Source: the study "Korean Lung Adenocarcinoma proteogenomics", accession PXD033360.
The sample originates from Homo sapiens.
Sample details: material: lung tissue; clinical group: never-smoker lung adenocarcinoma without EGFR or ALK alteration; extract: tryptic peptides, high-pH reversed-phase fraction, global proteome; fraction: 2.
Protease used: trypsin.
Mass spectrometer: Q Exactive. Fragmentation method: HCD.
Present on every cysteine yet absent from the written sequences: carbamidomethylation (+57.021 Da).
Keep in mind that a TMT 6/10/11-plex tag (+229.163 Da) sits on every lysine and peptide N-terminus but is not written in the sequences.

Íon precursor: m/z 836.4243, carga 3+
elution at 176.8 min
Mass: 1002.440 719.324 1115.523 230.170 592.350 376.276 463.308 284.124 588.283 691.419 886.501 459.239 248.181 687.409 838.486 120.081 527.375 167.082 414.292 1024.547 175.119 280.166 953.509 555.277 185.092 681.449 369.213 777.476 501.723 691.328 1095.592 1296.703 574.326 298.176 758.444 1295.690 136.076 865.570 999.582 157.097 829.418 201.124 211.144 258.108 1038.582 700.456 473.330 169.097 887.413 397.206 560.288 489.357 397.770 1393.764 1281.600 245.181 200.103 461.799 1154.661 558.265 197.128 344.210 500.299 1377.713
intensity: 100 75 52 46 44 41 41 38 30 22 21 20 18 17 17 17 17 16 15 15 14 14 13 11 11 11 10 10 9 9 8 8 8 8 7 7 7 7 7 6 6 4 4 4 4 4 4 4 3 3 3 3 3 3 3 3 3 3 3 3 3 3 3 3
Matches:
- NDEMPADLPSLAADFVESK - very likely
Modifications: only the fixed ones | Elemental formula: C104[13C]8H177N23[15N]2O37S | Theoretical neutral mass: 2506.2667 Da | Backbone bonds with an ion: 15 of 18 | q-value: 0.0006 | Source protein: Albumin (ALB, P02768) | Position in protein: 319-337 | Species: Homo sapiens | Measured neutral mass: 2506.251 Da | Stretches of unproven order: P5-A6, P9-L11
Explained peaks: 1002.440 is b(7); 719.324 is b(4); 1115.523 is b(8); 230.170 is intact tag; 592.350 is y(3); 376.276 is y(1); 463.308 is y(2); 284.124 is int(PAD); 588.283 is b(3); 691.419 is y(4); 459.239 is b(2); 838.486 is y(5); 120.081 is immonium F; 167.082 is int(PS-H2O); 1024.547 is y(7); 280.166 is int(LPS-H2O); 953.509 is y(6); 555.277 is int(PSLAAD); 185.092 is int(PS); 369.213 is int(PSLA); 691.328 is a(4); 1095.592 is y(8); 298.176 is int(LPS); 157.097 is int(PS-CO); 201.124 is int(SL); 211.144 is int(LP); 258.108 is int(AAD); 169.097 is int(PA); 887.413 is b(6); 397.206 is int(PADL); 560.288 is a(3); 1281.600 is b(10)-H2O; 344.210 is b(1)